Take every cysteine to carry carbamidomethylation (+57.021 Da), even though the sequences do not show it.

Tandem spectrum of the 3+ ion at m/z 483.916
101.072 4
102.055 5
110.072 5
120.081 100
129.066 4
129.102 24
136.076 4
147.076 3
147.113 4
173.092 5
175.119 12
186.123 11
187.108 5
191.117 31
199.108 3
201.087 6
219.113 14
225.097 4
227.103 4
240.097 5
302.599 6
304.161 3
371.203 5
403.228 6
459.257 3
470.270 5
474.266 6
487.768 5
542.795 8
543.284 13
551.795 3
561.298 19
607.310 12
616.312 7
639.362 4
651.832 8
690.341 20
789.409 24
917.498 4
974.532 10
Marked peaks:
ion	m/z
imm(Q)	101.072
imm(E)	102.055
imm(F)	120.081
int(AE-CO)	173.092
y1	175.119
int(GK)	186.123
a2	191.117
int(AE)	201.087
b2	219.113
y2	304.161
y3	403.228
y8²⁺	459.257
y4	474.266
y9²⁺	487.768
y10-H2O²⁺	542.795
y5-H2O	543.284
y10²⁺	551.795
y5	561.298
y11-H2O²⁺	607.310
y11²⁺	616.312
y12²⁺	651.832
y6	690.341
y7	789.409
y8	917.498
y9	974.532
Potential peptides:
1) FAEQGKVESAVER | 0.99
Calculated mass: 1448.7260 Da; Matched intensity: 80%; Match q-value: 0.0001; Protein: 40S ribosomal protein S8 (ASPBRDRAFT_193785, A0A1L9UTP4); Measured neutral mass: 1448.726 Da

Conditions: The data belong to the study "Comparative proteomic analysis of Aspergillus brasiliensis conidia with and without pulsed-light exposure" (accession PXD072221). The sample analysed here came from Aspergillus brasiliensis CBS 101740. Conditions of this sample: strain: CBS 101740; material: conidia; treatment: untreated control; dose: 0 J/cm2. The protease used was trypsin. Source instrument: Q Exactive HF.